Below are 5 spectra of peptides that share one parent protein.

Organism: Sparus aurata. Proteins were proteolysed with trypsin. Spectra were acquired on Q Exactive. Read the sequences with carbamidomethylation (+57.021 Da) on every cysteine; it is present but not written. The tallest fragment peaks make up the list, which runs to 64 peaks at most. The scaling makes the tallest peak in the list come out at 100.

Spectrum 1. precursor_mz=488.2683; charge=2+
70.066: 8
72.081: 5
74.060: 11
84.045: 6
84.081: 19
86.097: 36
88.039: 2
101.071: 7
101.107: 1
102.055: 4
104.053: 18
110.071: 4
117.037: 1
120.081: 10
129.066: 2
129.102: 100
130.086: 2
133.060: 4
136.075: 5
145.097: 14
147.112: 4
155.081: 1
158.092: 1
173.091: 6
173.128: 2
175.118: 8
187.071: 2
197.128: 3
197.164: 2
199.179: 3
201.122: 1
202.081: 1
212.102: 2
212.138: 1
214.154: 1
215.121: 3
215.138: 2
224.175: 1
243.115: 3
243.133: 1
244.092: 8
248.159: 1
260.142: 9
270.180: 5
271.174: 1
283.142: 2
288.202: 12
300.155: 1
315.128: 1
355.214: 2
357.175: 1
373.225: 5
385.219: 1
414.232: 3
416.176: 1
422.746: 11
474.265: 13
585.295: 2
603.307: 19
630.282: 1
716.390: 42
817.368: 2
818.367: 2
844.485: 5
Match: MKLEGELR [99%]
Interpreted peaks:
84.045  Imm-E-H2O
84.081  Imm-K-NH3
86.097  Imm-L/I
101.107  Imm-K
102.055  Imm-E
104.053  Imm-M
158.092  y1-NH3
175.118  y1
187.071  internal EG
215.138  internal LE-CO
243.115  b2-NH3
243.133  internal LE
260.142  b2
271.174  y2-NH3
288.202  y2
300.155  internal LEG
355.214  b3-H2O
373.225  b3
414.232  y7-NH3²⁺
422.746  y7²⁺
474.265  y4
585.295  y5-H2O
603.307  y5
716.390  y6
844.485  y7

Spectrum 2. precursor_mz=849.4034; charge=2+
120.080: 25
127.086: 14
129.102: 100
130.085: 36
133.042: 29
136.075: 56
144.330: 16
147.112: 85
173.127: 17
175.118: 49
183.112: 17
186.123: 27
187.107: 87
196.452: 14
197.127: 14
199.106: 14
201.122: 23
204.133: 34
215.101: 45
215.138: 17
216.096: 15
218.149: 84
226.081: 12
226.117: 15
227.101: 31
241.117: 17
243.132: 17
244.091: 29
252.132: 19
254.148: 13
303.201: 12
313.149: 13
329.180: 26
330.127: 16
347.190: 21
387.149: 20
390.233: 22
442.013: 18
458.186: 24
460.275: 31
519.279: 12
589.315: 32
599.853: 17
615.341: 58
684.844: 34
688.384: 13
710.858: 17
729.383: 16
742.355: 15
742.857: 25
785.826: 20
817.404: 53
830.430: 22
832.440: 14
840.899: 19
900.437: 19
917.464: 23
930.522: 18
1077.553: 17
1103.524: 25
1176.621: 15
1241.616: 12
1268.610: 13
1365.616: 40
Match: DVDGAYM[+15.9949]NKVELEAK [99%]
Interpreted peaks:
129.102  y1-H2O
130.085  y1-NH3
136.075  Imm-Y
147.112  y1
187.107  a2
201.122  y2-NH3
215.101  b2
215.138  internal EL-CO
218.149  y2
243.132  internal EL
244.091  internal DGA
329.180  y3-H2O
330.127  b3
347.190  y3
387.149  b4
458.186  b5
460.275  y4
589.315  y5
684.844  y12²⁺
688.384  y6
742.355  y13²⁺
742.857  y13²⁺ M+1
817.404  parent-CH4SO²⁺
930.522  y8
1077.553  y9
1176.621  y10-CH4SO

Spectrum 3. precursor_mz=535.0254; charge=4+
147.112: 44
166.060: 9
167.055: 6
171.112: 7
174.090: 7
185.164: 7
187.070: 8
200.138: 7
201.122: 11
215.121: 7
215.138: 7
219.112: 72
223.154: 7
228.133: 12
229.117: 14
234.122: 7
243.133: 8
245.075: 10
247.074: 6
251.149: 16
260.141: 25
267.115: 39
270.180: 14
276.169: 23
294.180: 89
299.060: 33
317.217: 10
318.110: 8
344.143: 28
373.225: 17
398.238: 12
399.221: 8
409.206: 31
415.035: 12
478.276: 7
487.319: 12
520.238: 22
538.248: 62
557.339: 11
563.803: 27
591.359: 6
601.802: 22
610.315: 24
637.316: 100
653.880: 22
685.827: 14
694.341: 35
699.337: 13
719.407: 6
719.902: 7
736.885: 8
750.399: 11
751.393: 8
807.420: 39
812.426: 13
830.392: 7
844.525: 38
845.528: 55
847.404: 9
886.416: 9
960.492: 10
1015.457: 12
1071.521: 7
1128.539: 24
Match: MKLEGELRNMQGLVEDFK [99%]
Interpreted peaks:
147.112  y1
171.112  internal GL
187.070  internal EG
201.122  internal VE-CO
215.138  internal LE-CO
229.117  internal VE
243.133  internal LE
245.075  internal ED
260.141  b2
270.180  internal GLV
276.169  y2-H2O
294.180  y2
344.143  internal VED
373.225  b3
398.238  internal QGLV
399.221  internal GLVE
409.206  y3
520.238  y4-H2O
538.248  y4
601.802  b10²⁺
637.316  y5
685.827  b12-NH3²⁺
694.341  b12²⁺
750.399  y6
807.420  y7

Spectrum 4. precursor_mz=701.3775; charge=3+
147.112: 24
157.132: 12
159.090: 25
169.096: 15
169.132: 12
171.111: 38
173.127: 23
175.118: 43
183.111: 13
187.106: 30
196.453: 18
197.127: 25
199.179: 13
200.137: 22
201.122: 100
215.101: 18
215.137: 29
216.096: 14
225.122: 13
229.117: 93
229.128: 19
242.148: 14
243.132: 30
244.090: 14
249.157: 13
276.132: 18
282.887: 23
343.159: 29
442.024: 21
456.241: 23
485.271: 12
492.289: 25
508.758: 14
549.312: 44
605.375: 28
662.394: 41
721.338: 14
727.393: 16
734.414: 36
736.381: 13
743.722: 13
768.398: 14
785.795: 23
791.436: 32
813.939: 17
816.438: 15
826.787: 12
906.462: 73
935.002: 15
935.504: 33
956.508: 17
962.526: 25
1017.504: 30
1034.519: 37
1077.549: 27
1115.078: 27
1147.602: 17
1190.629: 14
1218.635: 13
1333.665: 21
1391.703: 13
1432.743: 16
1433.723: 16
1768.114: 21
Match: VELEAKVDALQDEINFLR [99%]
Interpreted peaks:
175.118  y1
201.122  a2
229.117  b2
508.758  y8-H2O²⁺
549.312  y4
662.394  y5
768.398  b14-H2O²⁺
791.436  y6
816.438  y14²⁺
906.462  y7
1034.519  y8
1147.602  y9
1218.635  y10
1333.665  y11
1432.743  y12

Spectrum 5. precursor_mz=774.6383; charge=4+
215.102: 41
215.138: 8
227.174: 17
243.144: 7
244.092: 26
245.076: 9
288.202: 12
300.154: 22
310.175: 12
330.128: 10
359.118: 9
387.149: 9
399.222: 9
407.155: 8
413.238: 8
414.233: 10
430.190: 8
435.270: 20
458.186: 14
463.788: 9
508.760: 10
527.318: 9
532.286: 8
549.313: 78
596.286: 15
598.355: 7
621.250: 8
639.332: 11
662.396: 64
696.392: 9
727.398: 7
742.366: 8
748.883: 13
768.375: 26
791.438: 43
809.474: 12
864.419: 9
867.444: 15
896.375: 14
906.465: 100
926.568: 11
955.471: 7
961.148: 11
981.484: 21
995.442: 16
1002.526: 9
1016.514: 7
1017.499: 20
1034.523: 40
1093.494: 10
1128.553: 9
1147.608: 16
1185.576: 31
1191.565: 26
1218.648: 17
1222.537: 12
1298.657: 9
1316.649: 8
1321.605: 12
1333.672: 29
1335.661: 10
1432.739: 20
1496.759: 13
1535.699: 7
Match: DVDGAYMNKVELEAKVDALQDEINFLR [99%]
Interpreted peaks:
215.102  b2
243.144  internal NK
244.092  internal QD
245.076  internal DE
288.202  y2
300.154  internal DAL
330.128  b3
387.149  b4
399.222  internal VDAL
407.155  internal DGAY
414.233  internal AKVD
430.190  a5
435.270  y3
458.186  b5
508.760  y8-H2O²⁺
532.286  y4-NH3
549.313  y4
621.250  b6
662.396  y5
791.438  y6
906.465  y7
961.148  y25³⁺
1016.514  y8-H2O
1017.499  y8-NH3
1034.523  y8
1093.494  b10
1147.608  y9
1218.648  y10
1222.537  b11
1316.649  y11-NH3
1333.672  y11
1432.739  y12
1535.699  b14

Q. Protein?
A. Keratin 5 (LOC115584555, A0A671UA90).

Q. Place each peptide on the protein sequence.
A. MKLEGELR (226-233), MKLEGELRNMQGLVEDFK (226-243), DVDGAYMNKVELEAK (266-280), DVDGAYMNKVELEAKVDALQDEINFLR (266-292), VELEAKVDALQDEINFLR (275-292).

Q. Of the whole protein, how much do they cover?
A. 45 of 561 residues; coverage 8%.